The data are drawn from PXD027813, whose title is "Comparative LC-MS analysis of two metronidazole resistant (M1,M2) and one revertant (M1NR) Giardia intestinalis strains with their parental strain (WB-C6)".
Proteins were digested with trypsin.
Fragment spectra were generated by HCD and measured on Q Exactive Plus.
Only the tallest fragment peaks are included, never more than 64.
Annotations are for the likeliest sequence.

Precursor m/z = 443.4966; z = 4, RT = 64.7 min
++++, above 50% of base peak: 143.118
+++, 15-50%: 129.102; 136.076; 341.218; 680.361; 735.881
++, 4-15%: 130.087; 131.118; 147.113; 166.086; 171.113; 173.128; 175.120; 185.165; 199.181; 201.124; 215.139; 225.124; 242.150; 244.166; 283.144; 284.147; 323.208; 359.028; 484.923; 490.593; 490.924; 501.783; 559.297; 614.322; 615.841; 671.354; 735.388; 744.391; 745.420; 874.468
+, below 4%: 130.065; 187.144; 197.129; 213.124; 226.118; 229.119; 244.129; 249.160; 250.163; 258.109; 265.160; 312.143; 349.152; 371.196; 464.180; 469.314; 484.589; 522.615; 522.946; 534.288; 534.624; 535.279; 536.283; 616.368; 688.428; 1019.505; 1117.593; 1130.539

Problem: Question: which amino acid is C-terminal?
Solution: Lysine (K)

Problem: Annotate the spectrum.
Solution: y1 (147.113), y2 (244.166), y3 (341.218), y4 (469.314), y6 (745.420), y7 (874.468), y8 2+ (501.783), y9 (1117.593), y9 2+ (559.297), y10 2+ (615.841), y11 2+ (680.361), y12 2+ (744.391), y13 3+ (534.288), b2 (171.113), y1-H2O (129.102), y1-NH3 (130.087), y3-H2O (323.208), y11-H2O 2+ (671.354), y12-H2O 2+ (735.388), y12-NH3 2+ (735.881), a2 (143.118), int ID-CO (201.124), int ID (229.119), int IQ (242.150), int DK (244.129), int QE (258.109), y13 3+ 13C (534.624)

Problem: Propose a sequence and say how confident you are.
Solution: GIIQEIDKEEFKPPK (0.99)